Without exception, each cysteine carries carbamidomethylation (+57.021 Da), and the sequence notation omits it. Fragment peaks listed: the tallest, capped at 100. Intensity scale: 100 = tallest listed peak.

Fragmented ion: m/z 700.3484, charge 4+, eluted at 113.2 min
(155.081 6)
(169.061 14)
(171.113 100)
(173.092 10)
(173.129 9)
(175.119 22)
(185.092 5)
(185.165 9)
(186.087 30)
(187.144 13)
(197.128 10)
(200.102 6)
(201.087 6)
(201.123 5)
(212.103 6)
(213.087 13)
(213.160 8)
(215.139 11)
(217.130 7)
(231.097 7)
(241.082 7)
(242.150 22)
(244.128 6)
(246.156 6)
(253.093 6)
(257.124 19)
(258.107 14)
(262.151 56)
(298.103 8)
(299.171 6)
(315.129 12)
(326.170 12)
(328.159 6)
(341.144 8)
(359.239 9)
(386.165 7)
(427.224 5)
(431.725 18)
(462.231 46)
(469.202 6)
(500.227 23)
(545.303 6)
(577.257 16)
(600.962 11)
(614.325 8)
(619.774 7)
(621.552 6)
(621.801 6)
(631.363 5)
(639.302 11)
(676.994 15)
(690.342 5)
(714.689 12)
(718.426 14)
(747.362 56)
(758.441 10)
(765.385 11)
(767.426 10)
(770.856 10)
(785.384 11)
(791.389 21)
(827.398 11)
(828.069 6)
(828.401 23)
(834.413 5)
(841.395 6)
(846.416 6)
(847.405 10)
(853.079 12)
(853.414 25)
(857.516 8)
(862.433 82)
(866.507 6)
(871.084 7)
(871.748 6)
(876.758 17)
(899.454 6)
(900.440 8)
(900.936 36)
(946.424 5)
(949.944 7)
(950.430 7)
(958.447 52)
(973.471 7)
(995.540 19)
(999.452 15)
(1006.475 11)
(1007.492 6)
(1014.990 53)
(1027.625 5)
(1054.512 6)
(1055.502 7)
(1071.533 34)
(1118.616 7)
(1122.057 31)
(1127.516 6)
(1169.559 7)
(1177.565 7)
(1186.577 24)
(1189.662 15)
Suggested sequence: VAAGQETLIDFLREQGAHDGIDAESR
Posterior probability: 99%
Calculated mass: 2797.3631 Da | Precursor error: +0.5 ppm | Explained intensity: 66% | Bond coverage: 20 of 25 | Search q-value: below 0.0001 | Neutral mass: 2797.364 Da | Residues whose order the peaks leave open: R13-Q15, G16-A17, H18-D19, A23-E24
What each peak is:
175.119  y_1
262.151  y_2
462.231  y_4
577.257  y_5
690.342  y_6
747.362  y_7
999.452  y_9
500.227  y_9^2+
1127.516  y_11
770.856  y_14^2+
827.398  y_15^2+
900.936  y_16^2+
600.962  y_16^3+
958.447  y_17^2+
639.302  y_17^3+
1014.990  y_18^2+
676.994  y_18^3+
1071.533  y_19^2+
714.689  y_19^3+
1122.057  y_20^2+
1186.577  y_21^2+
791.389  y_21^3+
853.079  y_23^3+
876.758  y_24^3+
900.440  y_25^3+
171.113  b_2
242.150  b_3
299.171  b_4
846.416  b_24^3+
619.774  y_12-NH3^2+
949.944  y_17-NH3^2+
1006.475  y_18-NH3^2+
1177.565  y_21-H2O^2+
173.092  int. AE-CO
186.087  int. GQ
187.144  int. TL-CO
197.128  int. TL-H2O
200.102  int. AAG
201.087  int. AE
213.087  int. ET-H2O
215.139  int. TL
231.097  int. ET
253.093  int. HD
257.124  int. AGQ
258.107  int. QE
315.129  int. GQE
328.159  int. AAGQ
386.165  int. AGQE
853.414  y_23^3+ iso1

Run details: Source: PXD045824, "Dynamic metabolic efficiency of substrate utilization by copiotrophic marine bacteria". The study's record names Alteromonas macleodii and Ruegeria pomeroyi DSS-3. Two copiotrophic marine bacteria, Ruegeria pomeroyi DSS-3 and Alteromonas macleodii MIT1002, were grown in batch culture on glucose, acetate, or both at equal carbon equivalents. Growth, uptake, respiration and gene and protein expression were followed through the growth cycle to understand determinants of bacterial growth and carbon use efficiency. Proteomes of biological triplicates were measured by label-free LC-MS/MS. Conditions of this sample: strain: DSS-3; material: cells; medium: glucose + acetate. enzyme=trypsin. Tandem mass spectra were obtained on Orbitrap Fusion.